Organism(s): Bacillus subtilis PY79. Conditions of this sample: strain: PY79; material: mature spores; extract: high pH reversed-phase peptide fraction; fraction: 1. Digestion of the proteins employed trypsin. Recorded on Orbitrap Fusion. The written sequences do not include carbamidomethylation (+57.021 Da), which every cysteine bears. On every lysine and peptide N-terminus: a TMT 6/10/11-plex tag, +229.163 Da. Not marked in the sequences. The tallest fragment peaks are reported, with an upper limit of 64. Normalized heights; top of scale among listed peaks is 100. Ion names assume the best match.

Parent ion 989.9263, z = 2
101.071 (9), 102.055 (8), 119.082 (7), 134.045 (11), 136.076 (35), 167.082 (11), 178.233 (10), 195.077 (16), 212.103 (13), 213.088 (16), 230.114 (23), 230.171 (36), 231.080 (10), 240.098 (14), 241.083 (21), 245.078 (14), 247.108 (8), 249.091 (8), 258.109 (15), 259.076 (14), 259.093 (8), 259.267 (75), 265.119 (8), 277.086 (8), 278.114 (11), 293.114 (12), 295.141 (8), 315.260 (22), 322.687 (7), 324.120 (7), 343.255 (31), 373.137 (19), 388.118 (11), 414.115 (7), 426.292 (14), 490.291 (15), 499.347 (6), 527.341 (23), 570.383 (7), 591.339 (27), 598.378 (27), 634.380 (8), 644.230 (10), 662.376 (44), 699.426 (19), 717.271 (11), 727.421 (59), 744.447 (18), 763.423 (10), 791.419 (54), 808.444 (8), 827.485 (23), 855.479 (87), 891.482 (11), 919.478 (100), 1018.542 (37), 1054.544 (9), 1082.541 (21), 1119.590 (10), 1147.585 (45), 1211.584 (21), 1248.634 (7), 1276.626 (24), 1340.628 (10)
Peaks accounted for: 134.045: y1 | 343.255: b1 | 490.291: b2 | 591.339: b3 | 662.376: b4 | 791.419: b5 | 919.478: b6 | 1082.541: b7 | 1211.584: b8 | 1340.628: b9 | 245.078: y2-18 | 373.137: y3-18 | 426.292: b2-64 | 527.341: b3-64 | 598.378: b4-64 | 727.421: b5-64 | 855.479: b6-64 | 1018.542: b7-64 | 1147.585: b8-64 | 1276.626: b9-64 | 315.260: a1 | 634.380: a4 | 763.423: a5 | 891.482: a6 | 1054.544: a7 | 101.071: immonium Q | 102.055: immonium E | 136.076: immonium Y | 230.171: whole tag
Ranking:
* LM(+15.99)TAEQYEEM(+15.99)TQED (99%)
Chemical formula: C78[13C]4H128N17[15N]O34S2; Theoretical neutral mass: 1977.8386 Da; Precursor mass error: -0.3 ppm; Explained intensity: 64%; Backbone bonds with an ion: 10 of 13